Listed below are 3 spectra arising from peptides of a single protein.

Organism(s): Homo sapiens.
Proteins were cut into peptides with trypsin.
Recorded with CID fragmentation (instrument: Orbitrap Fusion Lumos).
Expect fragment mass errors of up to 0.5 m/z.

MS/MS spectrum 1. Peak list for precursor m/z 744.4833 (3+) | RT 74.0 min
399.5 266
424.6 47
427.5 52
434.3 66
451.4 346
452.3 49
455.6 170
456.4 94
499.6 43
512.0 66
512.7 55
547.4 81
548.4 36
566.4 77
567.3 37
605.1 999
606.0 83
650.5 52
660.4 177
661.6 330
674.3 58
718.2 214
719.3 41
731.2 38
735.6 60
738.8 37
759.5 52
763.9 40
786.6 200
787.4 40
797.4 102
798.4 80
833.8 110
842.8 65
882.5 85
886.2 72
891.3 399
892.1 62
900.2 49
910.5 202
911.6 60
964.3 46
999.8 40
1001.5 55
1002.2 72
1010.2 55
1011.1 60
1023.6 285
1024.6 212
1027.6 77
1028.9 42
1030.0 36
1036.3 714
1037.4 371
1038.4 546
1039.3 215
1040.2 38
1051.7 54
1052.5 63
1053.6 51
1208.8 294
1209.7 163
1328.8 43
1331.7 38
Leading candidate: (+304.21)-ELIHLLPIK(+304.21)DK(+304.21)
How sure: confident, 99%
Next best: -
Peak annotations: 399.5 [b4^2+], 451.4 [y1], 452.3 [y1 isotope], 455.6 [b5^2+], 547.4 [b2], 566.4 [y2], 567.3 [y2 isotope], 605.1 [y5^2+], 660.4 [b3], 661.6 [y6^2+], 718.2 [y7^2+], 786.6 [y8^2+], 797.4 [b4], 833.8 [b9^2+], 891.3 [b10^2+], 910.5 [b5], 911.6 [b5 isotope], 1023.6 [b6], 1024.6 [b6 isotope], 1208.8 [y5], 1209.7 [y5 isotope]

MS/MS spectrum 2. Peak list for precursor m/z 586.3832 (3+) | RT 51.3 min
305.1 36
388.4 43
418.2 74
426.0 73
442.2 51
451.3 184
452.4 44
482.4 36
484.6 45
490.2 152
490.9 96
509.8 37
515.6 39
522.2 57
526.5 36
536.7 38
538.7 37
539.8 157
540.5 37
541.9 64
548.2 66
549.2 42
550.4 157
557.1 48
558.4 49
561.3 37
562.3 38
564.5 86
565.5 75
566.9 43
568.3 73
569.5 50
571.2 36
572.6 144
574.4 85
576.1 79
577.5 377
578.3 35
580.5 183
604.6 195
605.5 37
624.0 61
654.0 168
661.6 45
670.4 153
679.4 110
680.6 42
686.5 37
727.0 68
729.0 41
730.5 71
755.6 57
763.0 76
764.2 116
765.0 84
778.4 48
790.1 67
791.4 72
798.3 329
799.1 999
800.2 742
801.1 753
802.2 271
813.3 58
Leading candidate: (+304.21)-IK(+304.21)EVEVK(+304.21)
How sure: confident, 99%
Next best: -
Peak annotations: 418.2 [b1], 451.3 [y1], 452.4 [y1 isotope], 490.2 [b3^2+], 539.8 [b4^2+], 550.4 [y2], 580.5 [prec-H2O^3+], 604.6 [b5^2+], 654.0 [b6^2+], 670.4 [y6^2+], 679.4 [y3], 680.6 [y3 isotope], 778.4 [y4]

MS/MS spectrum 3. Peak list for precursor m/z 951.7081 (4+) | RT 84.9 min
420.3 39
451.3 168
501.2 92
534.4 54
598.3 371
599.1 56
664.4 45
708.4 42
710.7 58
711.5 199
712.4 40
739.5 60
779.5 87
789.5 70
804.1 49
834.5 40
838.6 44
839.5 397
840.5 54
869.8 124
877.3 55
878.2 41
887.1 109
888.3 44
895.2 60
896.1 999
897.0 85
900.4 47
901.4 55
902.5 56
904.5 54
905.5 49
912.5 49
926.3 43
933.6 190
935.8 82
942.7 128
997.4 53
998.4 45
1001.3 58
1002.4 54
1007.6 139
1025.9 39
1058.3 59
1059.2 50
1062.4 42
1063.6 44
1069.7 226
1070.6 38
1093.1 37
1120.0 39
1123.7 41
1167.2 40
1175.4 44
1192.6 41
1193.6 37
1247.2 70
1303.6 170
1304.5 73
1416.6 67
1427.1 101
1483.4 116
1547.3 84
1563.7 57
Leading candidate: (+304.21)-IEREEEEEEEALPLDMMDEDDLQLM(+15.99)K(+304.21)
How sure: confident, 99%
Next best: -
Peak annotations: 420.3 [y4^2+], 451.3 [y1], 534.4 [y6^2+], 598.3 [y2], 599.1 [y2 isotope], 711.5 [y3], 712.4 [y3 isotope], 739.5 [b9^2+], 779.5 [y10^2+], 804.1 [b10^2+], 839.5 [y4], 840.5 [y4 isotope], 887.1 [b12-H2O^2+], 896.1 [b12^2+], 902.5 [y12^2+], 933.6 [a5], 1001.3 [b14^2+], 1007.6 [y14^2+], 1247.2 [b18^2+], 1427.1 [b21^2+], 1483.4 [b22^2+], 1547.3 [b23^2+]

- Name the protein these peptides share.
  Nucleolar complex protein 3 homolog (NOC3L, Q8WTT2).

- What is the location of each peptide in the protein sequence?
  IEREEEEEEEALPLDMMDEDDLQLMK (76-101), ELIHLLPIKDK (148-158), IKEVEVK (429-435).

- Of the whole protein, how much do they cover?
  That is 44 of 800 residues, so 6%.